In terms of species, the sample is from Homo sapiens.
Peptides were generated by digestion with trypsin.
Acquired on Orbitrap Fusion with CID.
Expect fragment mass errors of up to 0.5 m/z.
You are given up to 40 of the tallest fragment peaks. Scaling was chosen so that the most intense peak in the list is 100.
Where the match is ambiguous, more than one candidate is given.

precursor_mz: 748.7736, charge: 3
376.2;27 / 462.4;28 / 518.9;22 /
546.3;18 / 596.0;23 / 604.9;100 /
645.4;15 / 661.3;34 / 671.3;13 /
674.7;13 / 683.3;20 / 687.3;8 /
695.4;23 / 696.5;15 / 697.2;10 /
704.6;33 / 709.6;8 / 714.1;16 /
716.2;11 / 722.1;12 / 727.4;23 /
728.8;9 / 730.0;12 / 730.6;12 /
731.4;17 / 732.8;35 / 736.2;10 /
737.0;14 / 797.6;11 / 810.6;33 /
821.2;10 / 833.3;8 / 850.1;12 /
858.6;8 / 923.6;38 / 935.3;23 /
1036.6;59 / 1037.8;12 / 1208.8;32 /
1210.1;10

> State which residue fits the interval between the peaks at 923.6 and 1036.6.
The separation is 113.0, consistent with leucine or isoleucine (L/I) at residue mass 113.1.

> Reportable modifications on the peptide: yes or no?
Yes, it bears a TMT 6/10/11-plex tag on the N-terminus, acetylation on K14 and a TMT 6/10/11-plex tag on K15.

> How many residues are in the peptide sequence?
15 residues long.

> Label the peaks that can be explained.
m/z 376.2: y1 +K[TMT6plex]
m/z 546.3: y2 +K[Acetyl]
m/z 1208.8: y7
m/z 604.9: y7^2
m/z 661.3: y8^2 +I
m/z 697.2: b5
m/z 810.6: b6 +L
m/z 923.6: b7 +I
m/z 462.4: b7^2
m/z 1036.6: b8 +I
m/z 518.9: b8^2
m/z 850.1: b13^2
m/z 935.3: b14^2 +K[Acetyl]
m/z 596.0: y7-H2O^2

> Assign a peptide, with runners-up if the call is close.
#1 [TMT6plex]-VGVDPLIIPTDYWK[Acetyl]K[TMT6plex] [99%]

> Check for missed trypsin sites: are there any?
No missed sites.

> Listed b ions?
b5, b6, b7, b8, b13 and b14.

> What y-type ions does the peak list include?
y1, y2, y7 and y8.

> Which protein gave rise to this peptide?
Xaa-Pro aminopeptidase 1 (XPNPEP1, Q9NQW7), residues 117 to 131.